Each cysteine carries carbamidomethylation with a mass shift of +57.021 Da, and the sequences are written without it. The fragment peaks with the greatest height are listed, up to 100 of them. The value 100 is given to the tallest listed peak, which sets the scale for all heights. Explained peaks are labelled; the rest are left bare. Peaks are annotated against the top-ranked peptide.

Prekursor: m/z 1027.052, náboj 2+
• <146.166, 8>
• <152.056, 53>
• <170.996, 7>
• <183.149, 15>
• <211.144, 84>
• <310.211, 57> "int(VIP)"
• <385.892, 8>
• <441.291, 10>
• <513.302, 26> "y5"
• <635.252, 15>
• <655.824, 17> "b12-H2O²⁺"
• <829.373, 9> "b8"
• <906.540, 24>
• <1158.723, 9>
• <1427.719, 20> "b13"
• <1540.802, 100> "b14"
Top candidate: GVFESDPPRELTVIPLVAN
P(correct): 60%
Measured neutral mass: 2052.089 Da

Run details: Sample species: Caenorhabditis elegans. Sample details: material: whole worm lysate, RNA bait pulldown; time: gravid adult; medium: NGM plates with E. coli HB101. The peptides come from proteins digested with trypsin. The instrument in this experiment was Q Exactive. Multiply charged fragments may be listed at their singly charged m/z, since the data were charge-deconvoluted.